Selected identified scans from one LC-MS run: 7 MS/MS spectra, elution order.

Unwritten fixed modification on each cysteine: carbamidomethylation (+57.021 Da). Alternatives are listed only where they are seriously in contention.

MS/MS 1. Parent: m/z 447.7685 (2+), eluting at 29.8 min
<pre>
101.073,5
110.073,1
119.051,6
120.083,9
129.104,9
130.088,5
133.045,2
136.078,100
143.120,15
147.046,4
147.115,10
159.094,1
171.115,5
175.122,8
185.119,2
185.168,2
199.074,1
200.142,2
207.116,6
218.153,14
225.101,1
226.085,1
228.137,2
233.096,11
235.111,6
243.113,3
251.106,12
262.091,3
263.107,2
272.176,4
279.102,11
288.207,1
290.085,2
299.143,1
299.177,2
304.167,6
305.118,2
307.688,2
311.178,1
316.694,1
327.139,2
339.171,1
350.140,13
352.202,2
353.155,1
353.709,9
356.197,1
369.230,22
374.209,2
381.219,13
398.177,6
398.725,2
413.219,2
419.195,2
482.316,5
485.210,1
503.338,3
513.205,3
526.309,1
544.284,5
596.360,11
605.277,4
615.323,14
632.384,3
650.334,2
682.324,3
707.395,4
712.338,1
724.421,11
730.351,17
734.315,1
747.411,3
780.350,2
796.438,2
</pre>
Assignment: AVQNLPPR [99%]
Precursor mass error: +15.8 ppm | Intensity explained: 21% | Cleavages seen: 6 of 7 | Residues the ladder does not order: A1-V2
Fragment matches: 101.073 (Imm-Q), 143.120 (a2), 171.115 (b2), 175.122 (y1), 272.176 (y2), 299.177 (b3), 352.202 (y3-NH3), 356.197 (internal QNL), 369.230 (y3), 413.219 (b4), 482.316 (y4), 526.309 (b5), 596.360 (y5), 707.395 (y6-NH3), 724.421 (y6)
Probably mixed in: YDAYYAK, charge 2, m/z 447.21; its peaks: 147.115 (y1), 218.153 (y2), 279.102 (b2), 350.140 (b3), 381.219 (y3), 513.205 (b4), 544.284 (y4), 615.323 (y5), 730.351 (y6)

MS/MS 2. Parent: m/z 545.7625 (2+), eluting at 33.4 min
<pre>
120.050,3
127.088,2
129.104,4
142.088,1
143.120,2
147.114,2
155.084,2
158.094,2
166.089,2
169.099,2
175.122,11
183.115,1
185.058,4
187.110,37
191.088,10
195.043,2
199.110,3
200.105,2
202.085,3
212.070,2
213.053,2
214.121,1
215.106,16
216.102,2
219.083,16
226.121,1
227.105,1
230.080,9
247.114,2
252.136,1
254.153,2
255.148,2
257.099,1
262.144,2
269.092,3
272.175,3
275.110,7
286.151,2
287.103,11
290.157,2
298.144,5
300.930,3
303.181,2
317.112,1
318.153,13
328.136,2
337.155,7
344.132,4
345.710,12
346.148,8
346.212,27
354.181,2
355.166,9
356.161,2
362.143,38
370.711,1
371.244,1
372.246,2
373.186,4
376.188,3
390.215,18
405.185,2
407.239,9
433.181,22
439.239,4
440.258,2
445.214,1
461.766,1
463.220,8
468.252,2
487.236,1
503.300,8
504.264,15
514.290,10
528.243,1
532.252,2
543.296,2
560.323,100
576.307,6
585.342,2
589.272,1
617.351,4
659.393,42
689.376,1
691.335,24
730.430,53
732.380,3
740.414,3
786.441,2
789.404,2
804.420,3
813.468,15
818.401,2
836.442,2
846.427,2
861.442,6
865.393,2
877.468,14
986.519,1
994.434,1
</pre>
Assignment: DNGIDLSNDK [90%]
Precursor mass error: +15.2 ppm | Intensity explained: 12% | Cleavages seen: 8 of 9 | Protein match: Chaperone protein DnaK (dnaK, A0A7Z8G4H6) | Residues the ladder does not order: D1-N2
Fragment matches: 129.104 (y1-H2O), 147.114 (y1), 202.085 (a2), 212.070 (b2-H2O), 213.053 (b2-NH3), 230.080 (b2), 262.144 (y2), 269.092 (b3-H2O), 287.103 (b3), 376.188 (y3), 445.214 (y4-H2O), 463.220 (y4), 576.307 (y5), 691.335 (y6), 804.420 (y7), 861.442 (y8)
Probably mixed in: DVM[Oxidation]AVGISQR, charge 2, m/z 546.29; its peaks: 175.122 (y1), 215.106 (b2), 303.181 (y2), 362.143 (b3), 390.215 (y3), 433.181 (b4), 503.300 (y4), 532.252 (b5), 560.323 (y5), 589.272 (b6), 659.393 (y6), 730.430 (y7), 877.468 (y8)

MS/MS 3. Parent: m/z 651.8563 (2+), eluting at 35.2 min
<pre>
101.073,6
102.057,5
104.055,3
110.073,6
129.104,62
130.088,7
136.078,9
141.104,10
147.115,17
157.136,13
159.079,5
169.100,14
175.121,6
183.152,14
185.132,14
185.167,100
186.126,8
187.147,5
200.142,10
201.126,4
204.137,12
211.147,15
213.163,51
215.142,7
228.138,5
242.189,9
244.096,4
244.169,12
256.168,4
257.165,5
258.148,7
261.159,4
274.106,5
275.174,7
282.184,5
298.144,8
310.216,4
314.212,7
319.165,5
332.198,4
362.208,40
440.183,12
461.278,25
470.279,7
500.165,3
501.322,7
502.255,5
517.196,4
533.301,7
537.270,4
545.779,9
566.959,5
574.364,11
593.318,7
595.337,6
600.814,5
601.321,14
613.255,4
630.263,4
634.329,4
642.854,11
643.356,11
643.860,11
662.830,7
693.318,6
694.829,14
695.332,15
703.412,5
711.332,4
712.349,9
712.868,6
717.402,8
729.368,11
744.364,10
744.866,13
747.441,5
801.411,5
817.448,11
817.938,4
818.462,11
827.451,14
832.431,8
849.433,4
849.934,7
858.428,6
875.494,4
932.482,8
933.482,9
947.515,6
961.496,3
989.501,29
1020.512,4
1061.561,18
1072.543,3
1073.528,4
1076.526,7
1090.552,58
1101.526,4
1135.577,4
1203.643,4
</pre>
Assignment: VLTGDNEIVSQK [99%]
Precursor mass error: +11.8 ppm | Intensity explained: 53% | Cleavages seen: 11 of 11 | Protein match: Magnesium-transporting ATPase, P-type 1 (mgtA, A0A5F0MDN8) | Residues the ladder does not order: none
Fragment matches: 101.073 (Imm-Q), 102.057 (Imm-E), 129.104 (y1-H2O), 130.088 (y1-NH3), 147.115 (y1), 159.079 (internal TG), 185.167 (a2), 187.147 (internal LT-CO), 213.163 (b2), 215.142 (internal LT), 244.096 (internal NE), 257.165 (y2-H2O), 258.148 (y2-NH3), 274.106 (internal TGD), 275.174 (y2), 314.212 (b3), 362.208 (y3), 461.278 (y4), 537.270 (y10-NH3^2), 545.779 (y10^2), 574.364 (y5), 593.318 (y11-H2O^2), 642.854 (parent-H2O^2), 643.356 (parent-H2O^2 13C), 643.860 (parent-H2O^2 13C2), 703.412 (y6), 817.448 (y7), 932.482 (y8), 933.482 (y8 13C), 989.501 (y9), 1072.543 (y10-H2O), 1073.528 (y10-NH3), 1090.552 (y10), 1203.643 (y11)
Probably mixed in: LKNEATITLDGK, charge 2, m/z 651.88; its peaks: 204.137 (y2), 242.189 (b2), 319.165 (y3), 533.301 (y5), 947.515 (y9), 1061.561 (y10)

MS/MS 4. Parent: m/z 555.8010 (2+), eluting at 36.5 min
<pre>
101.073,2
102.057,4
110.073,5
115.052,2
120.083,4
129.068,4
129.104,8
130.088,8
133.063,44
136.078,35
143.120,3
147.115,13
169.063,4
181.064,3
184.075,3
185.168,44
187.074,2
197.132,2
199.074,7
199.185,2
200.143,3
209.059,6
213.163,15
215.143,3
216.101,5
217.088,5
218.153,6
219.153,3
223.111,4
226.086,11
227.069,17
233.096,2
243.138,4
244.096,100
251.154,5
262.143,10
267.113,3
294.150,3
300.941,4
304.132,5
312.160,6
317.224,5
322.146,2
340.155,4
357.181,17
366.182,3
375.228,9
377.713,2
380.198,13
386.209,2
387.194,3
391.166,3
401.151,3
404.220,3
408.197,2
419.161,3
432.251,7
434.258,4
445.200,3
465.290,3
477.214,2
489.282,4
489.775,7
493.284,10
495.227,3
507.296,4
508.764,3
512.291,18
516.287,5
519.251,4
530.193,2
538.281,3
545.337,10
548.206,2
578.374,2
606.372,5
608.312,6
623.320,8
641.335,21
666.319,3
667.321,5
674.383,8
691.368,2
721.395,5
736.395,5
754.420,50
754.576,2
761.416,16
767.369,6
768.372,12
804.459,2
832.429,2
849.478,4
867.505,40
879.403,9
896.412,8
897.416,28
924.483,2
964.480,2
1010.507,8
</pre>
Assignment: DQIIEHLDK [99%]
Precursor mass error: +14.2 ppm | Intensity explained: 49% | Cleavages seen: 7 of 8 | Residues the ladder does not order: D1-Q2
Fragment matches: 101.073 (Imm-Q), 102.057 (Imm-E), 110.073 (Imm-H), 129.104 (y1-H2O), 130.088 (y1-NH3), 147.115 (y1), 215.143 (internal IE-CO), 216.101 (a2), 226.086 (b2-H2O), 227.069 (b2-NH3), 243.138 (internal IE), 244.096 (b2), 251.154 (internal HL), 262.143 (y2), 267.113 (internal EH), 340.155 (b3-NH3), 357.181 (b3), 366.182 (internal HLD), 375.228 (y3), 377.713 (y6^2), 380.198 (internal IEH), 434.258 (y7^2), 489.282 (y8-H2O^2), 489.775 (y8-NH3^2), 493.284 (internal IIEH), 495.227 (internal EHLD), 512.291 (y4), 623.320 (y5-H2O), 641.335 (y5), 754.420 (y6), 832.429 (b7-NH3), 867.505 (y7), 964.480 (b8)
Probably mixed in: VLETFDQEK, charge 2, m/z 554.79; its peaks: 213.163 (b2), 404.220 (y3), 519.251 (y4), 666.319 (y5), 767.369 (y6), 896.412 (y7)

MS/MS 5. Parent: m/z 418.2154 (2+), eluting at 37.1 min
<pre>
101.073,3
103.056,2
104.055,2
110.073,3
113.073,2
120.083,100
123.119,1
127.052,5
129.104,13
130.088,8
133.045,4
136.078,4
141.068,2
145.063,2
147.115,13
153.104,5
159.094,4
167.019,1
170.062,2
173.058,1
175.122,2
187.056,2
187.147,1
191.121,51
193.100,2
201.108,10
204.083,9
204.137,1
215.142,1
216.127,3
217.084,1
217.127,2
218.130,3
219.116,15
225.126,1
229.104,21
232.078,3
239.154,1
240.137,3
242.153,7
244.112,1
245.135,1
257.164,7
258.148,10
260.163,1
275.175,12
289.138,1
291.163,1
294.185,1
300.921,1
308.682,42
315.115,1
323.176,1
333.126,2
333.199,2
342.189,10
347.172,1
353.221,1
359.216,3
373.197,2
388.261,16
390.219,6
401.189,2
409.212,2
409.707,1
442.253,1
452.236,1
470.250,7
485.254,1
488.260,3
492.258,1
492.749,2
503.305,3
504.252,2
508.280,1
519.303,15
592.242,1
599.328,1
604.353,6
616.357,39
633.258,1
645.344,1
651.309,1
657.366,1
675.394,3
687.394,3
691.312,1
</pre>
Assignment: CATLGWK [90%]
Precursor mass error: +12.5 ppm | Intensity explained: 15% | Cleavages seen: 6 of 6 | Residues the ladder does not order: none
Fragment matches: 129.104 (y1-H2O), 130.088 (y1-NH3), 133.045 (a1), 147.115 (y1), 159.094 (Imm-W), 204.083 (a2), 232.078 (b2), 315.115 (b3-H2O), 333.126 (b3), 333.199 (y2), 390.219 (y3), 409.212 (parent-H2O^2), 409.707 (parent-NH3^2), 503.305 (y4), 604.353 (y5), 675.394 (y6)
Probably mixed in: FAPMIQK, charge 2, m/z 417.74; its peaks: 219.116 (b2), 275.175 (y2), 388.261 (y3), 519.303 (y4), 616.357 (y5), 687.394 (y6)

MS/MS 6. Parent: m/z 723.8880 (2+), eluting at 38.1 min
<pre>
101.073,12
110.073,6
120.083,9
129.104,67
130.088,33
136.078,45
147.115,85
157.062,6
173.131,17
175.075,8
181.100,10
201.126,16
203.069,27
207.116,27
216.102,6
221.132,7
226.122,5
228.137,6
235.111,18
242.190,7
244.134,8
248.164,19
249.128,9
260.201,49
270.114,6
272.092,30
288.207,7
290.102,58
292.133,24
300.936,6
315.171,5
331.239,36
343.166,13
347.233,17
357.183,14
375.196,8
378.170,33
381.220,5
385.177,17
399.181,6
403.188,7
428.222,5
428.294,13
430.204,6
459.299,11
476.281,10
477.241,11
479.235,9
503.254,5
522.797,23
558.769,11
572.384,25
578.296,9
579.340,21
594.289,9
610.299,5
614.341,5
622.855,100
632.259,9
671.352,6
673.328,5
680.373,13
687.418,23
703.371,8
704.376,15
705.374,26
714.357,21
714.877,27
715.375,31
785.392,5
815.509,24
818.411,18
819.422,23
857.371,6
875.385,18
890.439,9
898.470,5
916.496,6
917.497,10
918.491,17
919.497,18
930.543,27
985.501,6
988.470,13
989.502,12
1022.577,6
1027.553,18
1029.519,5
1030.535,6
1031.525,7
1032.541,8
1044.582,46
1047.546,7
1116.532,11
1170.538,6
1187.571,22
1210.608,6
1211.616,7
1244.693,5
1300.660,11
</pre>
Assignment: SDSLNDKDLQALK [99%]
Precursor mass error: +17.4 ppm | Intensity explained: 63% | Cleavages seen: 12 of 12 | Protein match: ABC transporter permease (CKN69_05960, A0A5F0MUJ3) | Residues the ladder does not order: none
Fragment matches: 101.073 (Imm-Q), 129.104 (y1-H2O), 130.088 (y1-NH3), 147.115 (y1), 173.131 (internal SL-CO), 175.075 (a2), 201.126 (internal SL), 203.069 (b2), 228.137 (internal LN), 242.190 (y2-H2O), 244.134 (internal DK), 260.201 (y2), 272.092 (b3-H2O), 290.102 (b3), 315.171 (internal SLN), 331.239 (y3), 343.166 (internal LND), 357.183 (internal DLQ), 375.196 (a4), 385.177 (b4-H2O), 403.188 (b4), 428.222 (internal DLQA), 459.299 (y4), 522.797 (y9^2), 558.769 (b10^2), 572.384 (y5), 579.340 (y10^2), 594.289 (b11^2), 614.341 (y11-NH3^2), 622.855 (y11^2), 632.259 (b6), 680.373 (y12^2), 687.418 (y6), 714.877 (parent-H2O^2), 715.375 (parent-NH3^2), 815.509 (y7), 857.371 (b8-H2O), 875.385 (b8), 930.543 (y8), 988.470 (b9), 1027.553 (y9-NH3), 1044.582 (y9), 1116.532 (b10), 1170.538 (b11-NH3), 1187.571 (b11), 1244.693 (y11), 1300.660 (b12)

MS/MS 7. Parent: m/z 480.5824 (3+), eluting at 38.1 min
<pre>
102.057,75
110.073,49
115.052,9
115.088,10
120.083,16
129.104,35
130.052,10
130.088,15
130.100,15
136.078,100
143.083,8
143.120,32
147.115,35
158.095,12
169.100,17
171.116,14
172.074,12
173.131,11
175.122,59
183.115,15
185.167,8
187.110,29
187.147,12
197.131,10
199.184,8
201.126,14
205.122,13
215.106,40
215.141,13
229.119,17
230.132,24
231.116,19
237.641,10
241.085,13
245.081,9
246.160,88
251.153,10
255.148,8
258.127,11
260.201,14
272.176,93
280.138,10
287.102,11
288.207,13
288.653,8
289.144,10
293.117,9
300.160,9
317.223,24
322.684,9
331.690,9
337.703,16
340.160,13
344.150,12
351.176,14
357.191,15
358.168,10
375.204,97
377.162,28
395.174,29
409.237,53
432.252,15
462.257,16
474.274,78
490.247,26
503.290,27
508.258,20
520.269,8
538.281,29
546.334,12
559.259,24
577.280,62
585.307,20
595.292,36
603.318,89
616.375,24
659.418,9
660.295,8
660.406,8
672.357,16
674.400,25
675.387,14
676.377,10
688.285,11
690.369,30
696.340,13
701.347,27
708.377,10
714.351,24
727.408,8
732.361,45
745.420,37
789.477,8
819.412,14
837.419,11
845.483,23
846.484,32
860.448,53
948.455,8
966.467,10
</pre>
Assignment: EQHLSIEEVEAR [99%]
Precursor mass error: +14.0 ppm | Intensity explained: 45% | Cleavages seen: 9 of 11 | Protein match: tRNA uridine(34) hydroxylase (trhO, A0A2R8A1M9) | Residues the ladder does not order: E1-H3
Fragment matches: 102.057 (a1), 110.073 (Imm-H), 158.095 (y1-NH3), 173.131 (internal LS-CO), 175.122 (y1), 183.115 (internal LS-H2O), 201.126 (internal LS), 229.119 (internal EV), 237.641 (y4^2), 241.085 (b2-NH3), 246.160 (y2), 251.153 (internal HL), 289.144 (b5-H2O^2), 300.160 (internal VEA), 357.191 (y3-H2O), 358.168 (y6-NH3^2), 375.204 (y3), 377.162 (b3-H2O), 395.174 (b3), 474.274 (y4), 490.247 (b4-H2O), 508.258 (b4), 577.280 (b5-H2O), 585.307 (y5-H2O), 595.292 (b5), 603.318 (y5), 690.369 (b6-H2O), 708.377 (b6), 714.351 (y6-H2O), 732.361 (y6), 819.412 (b7-H2O), 837.419 (b7), 948.455 (b8-H2O), 966.467 (b8)

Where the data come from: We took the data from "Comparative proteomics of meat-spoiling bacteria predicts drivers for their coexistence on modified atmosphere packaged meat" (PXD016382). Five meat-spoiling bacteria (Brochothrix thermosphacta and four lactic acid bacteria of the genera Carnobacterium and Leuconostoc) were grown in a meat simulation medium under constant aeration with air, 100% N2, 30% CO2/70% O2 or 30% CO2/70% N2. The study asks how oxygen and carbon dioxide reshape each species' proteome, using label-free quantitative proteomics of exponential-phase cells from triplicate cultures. Sample conditions: material: bacterial cells; medium: meat simulation medium; time: exponential growth phase. Digested with trypsin. Mass spectrometer Q Exactive HF-X, fragmentation HCD.